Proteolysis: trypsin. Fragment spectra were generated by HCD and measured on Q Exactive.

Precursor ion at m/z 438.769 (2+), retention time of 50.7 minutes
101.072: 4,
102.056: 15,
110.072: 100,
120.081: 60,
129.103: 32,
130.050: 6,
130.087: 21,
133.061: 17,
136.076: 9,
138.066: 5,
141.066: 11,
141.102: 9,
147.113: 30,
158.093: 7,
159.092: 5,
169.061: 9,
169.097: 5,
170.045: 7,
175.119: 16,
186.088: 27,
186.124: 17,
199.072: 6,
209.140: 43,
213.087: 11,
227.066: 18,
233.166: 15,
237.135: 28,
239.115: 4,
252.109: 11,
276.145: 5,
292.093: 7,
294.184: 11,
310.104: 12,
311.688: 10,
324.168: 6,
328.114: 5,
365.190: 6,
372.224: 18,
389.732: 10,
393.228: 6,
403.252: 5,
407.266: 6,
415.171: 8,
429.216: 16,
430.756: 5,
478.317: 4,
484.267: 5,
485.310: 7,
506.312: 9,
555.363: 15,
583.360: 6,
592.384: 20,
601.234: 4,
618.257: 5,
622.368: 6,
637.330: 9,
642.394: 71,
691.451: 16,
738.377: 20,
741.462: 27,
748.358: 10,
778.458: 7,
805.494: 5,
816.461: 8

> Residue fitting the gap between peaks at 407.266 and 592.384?
The observed gap, 185.118, agrees with the residue mass of lysine (K) with carbamidomethylation, 185.116.

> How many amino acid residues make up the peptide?
It has 7 residues.

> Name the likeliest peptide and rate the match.
* ANVK(+57.02)IFK (90%)

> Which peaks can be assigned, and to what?
imm. F = 120.081 | y(1)-H2O = 129.103 | y(1) = 147.113 | b(2) = 186.088 | y(1)-NH3 = 130.087 | y(4) = 592.384 | y(5) = 691.451 | a(5) = 555.363 | y(2) = 294.184 | b(2)-NH3 = 169.061 | a(2) = 158.093 | y(3) = 407.266 | b(5) = 583.360 | y(6)^2+ = 403.252 | y(6) = 805.494